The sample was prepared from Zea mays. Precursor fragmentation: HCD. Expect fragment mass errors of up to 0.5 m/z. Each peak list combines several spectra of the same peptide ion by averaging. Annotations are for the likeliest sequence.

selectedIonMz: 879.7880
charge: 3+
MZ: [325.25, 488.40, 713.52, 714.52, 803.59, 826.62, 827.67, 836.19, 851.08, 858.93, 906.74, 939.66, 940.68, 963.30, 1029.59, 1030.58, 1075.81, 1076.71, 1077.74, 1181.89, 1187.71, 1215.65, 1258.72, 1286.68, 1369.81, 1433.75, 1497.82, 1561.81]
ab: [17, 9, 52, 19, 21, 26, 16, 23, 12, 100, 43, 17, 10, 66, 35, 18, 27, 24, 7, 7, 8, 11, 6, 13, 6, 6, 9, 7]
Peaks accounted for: 963.30 b(16)^2, 713.52 y(6), 906.74 b(15)^2, 1029.59 b(9), 1075.81 b(18)^2 or y(18)-H2O^2, 826.62 y(7), 1076.71 y(9), 803.59 b(7), 714.52 y(6) M+1, 1030.58 b(9) M+1, 939.66 y(8), 827.67 y(7) M+1, 1286.68 b(11), 1215.65 b(10), 940.68 y(8) M+1, 488.40 y(4), 1181.89 b(20)^2, 1561.81 b(13), 1077.74 y(9) M+1, 1433.75 b(12), 1258.72 a(11)
Sequence: RLAEEFGPEWAM(+15.99)QHIIPQVLEK
Confidence in the match: strong
Other contenders: nothing close
PTMs: oxidation on M12
Chemical formula: C120H185N31O34S
Calculated mass: 2636.3421 Da
Intensity explained: 72%
Bond coverage: 11 of 21
Order taken from the database: R1-G7, P8-E9, P17-Q18, V19-L20, E21-K22